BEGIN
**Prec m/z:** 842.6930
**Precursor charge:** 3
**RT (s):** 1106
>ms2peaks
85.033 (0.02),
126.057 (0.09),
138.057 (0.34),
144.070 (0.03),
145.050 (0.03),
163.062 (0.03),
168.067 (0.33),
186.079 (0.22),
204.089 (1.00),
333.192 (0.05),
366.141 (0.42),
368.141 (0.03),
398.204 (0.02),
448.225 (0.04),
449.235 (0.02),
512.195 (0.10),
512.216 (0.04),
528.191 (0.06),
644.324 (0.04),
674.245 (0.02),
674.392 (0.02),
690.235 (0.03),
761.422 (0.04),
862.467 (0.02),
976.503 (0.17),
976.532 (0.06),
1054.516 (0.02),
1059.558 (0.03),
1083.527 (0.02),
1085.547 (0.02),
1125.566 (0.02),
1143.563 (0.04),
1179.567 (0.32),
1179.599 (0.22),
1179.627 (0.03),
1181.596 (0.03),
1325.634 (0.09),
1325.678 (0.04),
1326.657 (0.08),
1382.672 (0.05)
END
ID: NTSLIDWK plus an N-glycan near 1550 Da; its composition is open - 0.90
Observed mass: 2525.057 Da
Peak labels:
- ox HexNAc, 204.089
- ox HexHexNAc, 366.141
- ox HexNAc fragment, 138.057
- ox HexNAc-2H2O, 168.067
- Y1, 1179.599
- ox HexNAc-H2O, 186.079
- Y0, 976.503
- ox HexHexNAcFuc, 512.195
- Y1+Fuc, 1325.634
- ox Hex2HexNAc, 528.191
- Y2, 1382.672
- y2, 333.192
- y6, 761.422
- y3, 448.225
- b6, 644.324
- b4-H2O, 398.204
- y7, 862.467
- y5, 674.392

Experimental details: The origin of the sample is Schistosoma haematobium. Sample details: run type: fraction series; strain: Egyptian strain; extract: OFFGEL fraction, trypsin digest; fraction: 7. Proteins were cut into peptides with trypsin. Note that the instrument was TripleTOF 5600.